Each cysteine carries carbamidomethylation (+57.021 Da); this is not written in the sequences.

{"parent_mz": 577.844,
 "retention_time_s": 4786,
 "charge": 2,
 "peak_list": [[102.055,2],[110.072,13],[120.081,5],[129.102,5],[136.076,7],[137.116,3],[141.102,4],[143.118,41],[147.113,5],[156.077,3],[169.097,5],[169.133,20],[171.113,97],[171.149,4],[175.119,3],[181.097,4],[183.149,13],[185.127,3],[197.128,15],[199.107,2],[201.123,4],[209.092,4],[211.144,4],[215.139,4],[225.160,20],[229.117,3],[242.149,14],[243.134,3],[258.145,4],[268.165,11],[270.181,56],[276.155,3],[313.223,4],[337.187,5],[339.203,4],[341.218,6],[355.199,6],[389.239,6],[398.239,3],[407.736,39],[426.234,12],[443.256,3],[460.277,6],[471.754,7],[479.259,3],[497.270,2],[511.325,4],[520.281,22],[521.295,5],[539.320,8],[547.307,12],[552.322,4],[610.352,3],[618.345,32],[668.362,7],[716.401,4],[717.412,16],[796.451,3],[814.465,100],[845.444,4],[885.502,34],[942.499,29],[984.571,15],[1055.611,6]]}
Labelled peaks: y1 = 147.113; y2 = 276.155; y3 = 389.239; y4 = 460.277; y5 = 547.307; y6 = 618.345; y7 = 717.412; y8 = 814.465; y8²⁺ = 407.736; y9 = 885.502; y9²⁺ = 443.256; y10 = 984.571; y11 = 1055.611; b2 = 171.113; b3 = 270.181; b4 = 341.218; y1-H2O = 129.102; y2-H2O = 258.145; y8-H2O = 796.451; a2 = 143.118; a4 = 313.223; AP-CO internal = 141.102; AP internal = 169.097; PV-CO internal = 169.133; AL internal = 185.127; PV internal = 197.128; LE-CO internal = 215.139; AVA internal = 242.149; LE internal = 243.134; VAP internal = 268.165; AVAP internal = 339.203; PVAS internal = 355.199; PVASA internal = 426.234; PVASAL internal = 539.320; Imm-E = 102.055
Leading candidate: VAVAPVASALEK 99%
Mods: none | Molecular formula: C52H91N13O16 | Theoretical neutral mass: 1153.6707 Da | Intensity explained: 76% | Bonds covered: 11 of 11 | Protein: Myc-associated zinc finger protein (MAZ, P56270) | Location: 171-182 | Species: Homo sapiens | Precursor neutral mass: 1153.673 Da

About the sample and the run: This sample is of Homo sapiens origin. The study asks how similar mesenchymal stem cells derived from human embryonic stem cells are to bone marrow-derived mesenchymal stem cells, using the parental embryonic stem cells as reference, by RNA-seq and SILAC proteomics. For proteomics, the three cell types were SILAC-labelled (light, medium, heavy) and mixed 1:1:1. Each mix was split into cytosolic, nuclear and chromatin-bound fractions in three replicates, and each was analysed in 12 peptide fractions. The sample: material: cultured cells; method: SILAC triplex (light, medium, heavy), Q Exactive HCD DDA; mixed cell types: embryonic stem cells, embryonic stem cell-derived MSC, bone marrow-derived MSC; extract: nuclear protein fraction; fraction: 6. The fragments were produced by HCD.